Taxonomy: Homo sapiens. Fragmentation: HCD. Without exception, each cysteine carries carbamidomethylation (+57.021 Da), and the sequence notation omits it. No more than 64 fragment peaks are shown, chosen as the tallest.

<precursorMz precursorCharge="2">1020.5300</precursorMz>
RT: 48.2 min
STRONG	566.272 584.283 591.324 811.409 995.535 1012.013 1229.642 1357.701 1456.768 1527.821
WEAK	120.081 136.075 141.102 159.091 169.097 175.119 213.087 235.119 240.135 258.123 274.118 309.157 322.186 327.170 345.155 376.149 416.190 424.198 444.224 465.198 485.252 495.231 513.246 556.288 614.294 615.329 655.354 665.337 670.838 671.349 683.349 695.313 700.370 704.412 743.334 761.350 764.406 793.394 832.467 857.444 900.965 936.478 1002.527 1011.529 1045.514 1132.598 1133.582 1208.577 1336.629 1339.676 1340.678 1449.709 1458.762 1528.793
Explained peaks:
120.081 → imm F
136.075 → imm Y
141.102 → a2
159.091 → imm W
169.097 → b2
175.119 → y1
235.119 → int. PH
240.135 → b3
258.123 → int. WA
274.118 → int. SW
309.157 → b4-H2O
322.186 → y2
327.170 → b4
345.155 → int. ASW
416.190 → int. AASW
444.224 → int. SWAV
485.252 → a5
495.231 → b5-H2O
513.246 → b5
556.288 → a6
566.272 → b6-H2O
584.283 → b6
591.324 → y5
615.329 → y10 2+
655.354 → a7
665.337 → b7-H2O
670.838 → y11-NH3 2+
683.349 → b7
704.412 → y6
764.406 → y13 2+
793.394 → b8-H2O
811.409 → b8
832.467 → y7
857.444 → y14 2+
900.965 → y15 2+
936.478 → y16 2+
995.535 → y8
1011.529 → precursor-H2O 2+
1012.013 → precursor-NH3 2+
1045.514 → b10
1132.598 → y9
1208.577 → b11
1229.642 → y10
1336.629 → b12
1339.676 → y11-H2O
1340.678 → y11-NH3
1357.701 → y11
1449.709 → b13
1456.768 → y12
1527.821 → y13
1528.793 → b14-H2O
Ranking:
1. PAASWAVQPHYQLPTAFR (confidence 0.99)
Mods: none | Formula: C96H138N26O24 | Bond coverage: 14 of 17 | Protein match: Xaa-Arg dipeptidase (PM20D2, Q8IYS1) | Location: 71-88 | Protein's organism: Homo sapiens | Stretches of unproven order: P1-A2, P14-A16